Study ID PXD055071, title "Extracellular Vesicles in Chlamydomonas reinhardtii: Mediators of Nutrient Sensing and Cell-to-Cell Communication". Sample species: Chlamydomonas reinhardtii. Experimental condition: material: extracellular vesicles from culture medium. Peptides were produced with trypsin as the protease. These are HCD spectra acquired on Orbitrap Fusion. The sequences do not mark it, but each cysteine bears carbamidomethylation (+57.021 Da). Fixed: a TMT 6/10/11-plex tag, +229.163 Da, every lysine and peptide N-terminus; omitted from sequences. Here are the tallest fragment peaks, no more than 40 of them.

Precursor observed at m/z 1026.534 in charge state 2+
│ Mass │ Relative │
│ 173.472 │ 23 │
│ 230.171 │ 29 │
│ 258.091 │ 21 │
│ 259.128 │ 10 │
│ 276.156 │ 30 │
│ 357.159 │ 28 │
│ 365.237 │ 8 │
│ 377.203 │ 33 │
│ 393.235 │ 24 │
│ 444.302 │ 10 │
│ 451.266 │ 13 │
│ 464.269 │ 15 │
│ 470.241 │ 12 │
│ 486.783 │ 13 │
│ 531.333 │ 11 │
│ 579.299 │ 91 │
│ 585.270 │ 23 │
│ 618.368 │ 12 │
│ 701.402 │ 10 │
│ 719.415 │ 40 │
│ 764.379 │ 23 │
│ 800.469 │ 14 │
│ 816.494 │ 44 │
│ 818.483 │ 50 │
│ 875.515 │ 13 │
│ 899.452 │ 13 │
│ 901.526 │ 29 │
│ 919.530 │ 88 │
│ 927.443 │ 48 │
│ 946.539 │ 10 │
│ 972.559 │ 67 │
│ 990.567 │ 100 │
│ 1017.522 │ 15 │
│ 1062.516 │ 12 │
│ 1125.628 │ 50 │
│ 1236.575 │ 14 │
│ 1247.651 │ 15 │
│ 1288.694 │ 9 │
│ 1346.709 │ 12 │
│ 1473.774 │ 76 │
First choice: YAN(deam)GGAYPPDLTLISGGR
ID confidence: 90%
Monoisotopic mass: 2051.0527 Da
Bonds covered: 6 of 17
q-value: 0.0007
From protein: Cytochrome c1 (cyc1, Q9FQ96)
Organism: Chlamydomonas reinhardtii
Precursor neutral mass: 2051.053 Da
Peak identities:
230.171  whole tag
365.237  a1
393.235  b1
464.269  b2
579.299  b3
764.379  b6
816.494  y8
899.452  a7
927.443  b7
1017.522  precursor-H2O^2+
1125.628  y11
1236.575  b10
1288.694  y12
1473.774  y15